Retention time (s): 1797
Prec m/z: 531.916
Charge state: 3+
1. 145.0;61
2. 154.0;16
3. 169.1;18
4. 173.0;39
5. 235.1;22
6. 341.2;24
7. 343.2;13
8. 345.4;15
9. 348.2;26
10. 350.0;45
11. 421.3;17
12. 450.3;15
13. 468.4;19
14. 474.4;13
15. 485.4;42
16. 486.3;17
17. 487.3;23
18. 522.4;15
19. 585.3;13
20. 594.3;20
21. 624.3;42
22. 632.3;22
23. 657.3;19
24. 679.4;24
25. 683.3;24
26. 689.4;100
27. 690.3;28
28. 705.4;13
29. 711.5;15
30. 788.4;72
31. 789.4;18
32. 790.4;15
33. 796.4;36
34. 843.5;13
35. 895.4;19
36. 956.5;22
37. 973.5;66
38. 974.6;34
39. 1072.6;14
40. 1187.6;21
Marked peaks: [(348.2, "y3 +NSK"), (485.4, "y4 +H"), (632.3, "y5 +F"), (689.4, "y6 +G"), (345.4, "y6 2+"), (788.4, "y7 +V"), (973.5, "y9 +GQ"), (487.3, "y9 2+"), (1072.6, "y10 +V"), (1187.6, "y11 +D"), (594.3, "y11 2+"), (711.5, "y13 2+ +SM(+15.99)"), (173.0, "b2 +TA"), (956.5, "y9-NH3"), (585.3, "y11-H2O 2+"), (145.0, "a2"), (486.3, "y4 isotope"), (690.3, "y6 isotope"), (789.4, "y7 isotope"), (974.6, "y9 isotope")]
ID: TASM(+15.99)DVGQVGFHNSK
Confidence: 0.99
PTMs: oxidation on M4; Molecular formula: C66H104N20O24S; Theoretical neutral mass: 1592.7253 Da; Share of listed intensity explained: 61%; Observed mass: 1592.726 Da; Residues whose order the peaks leave open: T1-A2, S3-M4, G7-Q8, N13-K15

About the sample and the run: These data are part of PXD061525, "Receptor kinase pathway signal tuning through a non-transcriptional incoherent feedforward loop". The sample was sourced from Arabidopsis thaliana. The protease used was trypsin. Mass spectrometer: Orbitrap Fusion. Fragments were measured at unit resolution, so match them within 0.5 m/z.